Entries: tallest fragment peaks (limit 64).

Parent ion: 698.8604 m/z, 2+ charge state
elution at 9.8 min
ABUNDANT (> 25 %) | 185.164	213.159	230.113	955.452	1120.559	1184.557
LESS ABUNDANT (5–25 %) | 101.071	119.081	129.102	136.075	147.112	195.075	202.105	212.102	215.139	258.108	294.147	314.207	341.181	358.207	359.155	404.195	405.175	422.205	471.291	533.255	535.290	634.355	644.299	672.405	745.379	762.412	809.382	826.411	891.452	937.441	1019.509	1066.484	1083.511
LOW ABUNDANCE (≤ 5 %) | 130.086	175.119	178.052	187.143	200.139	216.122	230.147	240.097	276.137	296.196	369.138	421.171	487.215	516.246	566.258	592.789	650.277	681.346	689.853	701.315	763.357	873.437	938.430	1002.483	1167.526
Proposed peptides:
1. VITQEQYLQM(ox)K, 99%
Mods: oxidation on M10
Molecular formula: C61H101N15O20S
Precursor error: -0.4 ppm
Bonds covered: 8 of 10
Organism: Dictyostelium discoideum
Precursor neutral mass: 1395.706 Da
Annotation: 185.16 (a2) | 213.16 (b2) | 230.11 (int(TQ)) | 955.45 (y7) | 1184.56 (y9) | 1120.56 (y9-CH4SO) | 294.15 (y2) | 535.29 (y4) | 891.45 (y7-CH4SO) | 129.10 (y1-H2O) | 404.20 (y3-H2O) | 422.21 (y3) | 826.41 (y6) | 405.18 (y3-NH3) | 359.16 (int(TQE)) | 533.26 (y8-H2O^2+) | 147.11 (y1) | 471.29 (y4-CH4SO) | 634.36 (y5-CH4SO) | 809.38 (y6-NH3) | 1083.51 (y8) | 1066.48 (y8-NH3) | 762.41 (y6-CH4SO) | 314.21 (b3) | 136.08 (imm Y) | 101.07 (imm Q) | 215.14 (int(IT)) | 258.11 (int(QE)) | 358.21 (y3-CH4SO) | 937.44 (y7-H2O) | 212.10 (int(TQ-H2O)) | 1019.51 (y8-CH4SO) | 230.15 (y2-CH4SO) | 296.20 (b3-H2O) | 187.14 (int(IT-CO)) | 130.09 (y1-NH3) | 276.14 (y2-H2O) | 240.10 (int(QE-H2O)) | 689.85 (prec-H2O^2+) | 487.22 (int(TQEQ)) | 421.17 (int(EQY)) | 938.43 (y7-NH3) | 1167.53 (y9-NH3)

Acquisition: The study's record names Dictyostelium discoideum and Salmonella enterica subsp. enterica serovar Typhimurium str. 14028S. Proteins were proteolysed with trypsin. Which instrument and fragmentation? Q Exactive and HCD.